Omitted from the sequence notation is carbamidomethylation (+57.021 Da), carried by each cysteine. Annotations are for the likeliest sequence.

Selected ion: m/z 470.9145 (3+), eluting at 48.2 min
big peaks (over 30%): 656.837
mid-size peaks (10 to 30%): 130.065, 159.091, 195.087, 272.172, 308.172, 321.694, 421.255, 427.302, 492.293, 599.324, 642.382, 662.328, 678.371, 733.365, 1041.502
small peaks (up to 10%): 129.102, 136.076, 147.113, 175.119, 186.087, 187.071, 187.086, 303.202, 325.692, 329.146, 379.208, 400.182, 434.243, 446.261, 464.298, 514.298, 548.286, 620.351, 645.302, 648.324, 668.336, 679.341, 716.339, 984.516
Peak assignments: [(147.113, "y(1)"), (303.202, "y(3)"), (434.243, "y(4)"), (548.286, "y(5)"), (662.328, "y(6)"), (733.365, "y(7)"), (195.087, "b(2)"), (308.172, "b(3)"), (421.255, "b(4)"), (492.293, "b(5)"), (678.371, "b(6)"), (129.102, "y(1)-H2O"), (645.302, "y(6)-NH3"), (716.339, "y(7)-NH3"), (464.298, "a(5)"), (159.091, "immonium W")]
Proposed peptide: GHLIAWANNMGVK
Match probability: 99%
Other possibilities: -
Modifications: none | Formula: C63H99N19O16S | Calculated mass: 1409.7238 Da | Precursor mass error: -1.5 ppm | Explained intensity: 40% | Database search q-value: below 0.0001 | Protein: Vacuolar protein sorting-associated protein 41 homolog (VPS41, P49754) | Protein positions: 181-193 | Taxon: Homo sapiens | Precursor neutral mass: 1409.722 Da | Order not fixed by the main ion series: G1-H2, G11-V12

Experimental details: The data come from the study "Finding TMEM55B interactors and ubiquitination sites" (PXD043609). Species: Homo sapiens. Conditions of this sample: strain: U2OS; material: cells; genotype: overexpression of TMEM55B-GFP; extract: GFP immunoprecipitation, gel bands. enzyme=trypsin. Acquisition details: instrument Orbitrap Fusion Lumos, fragmentation HCD.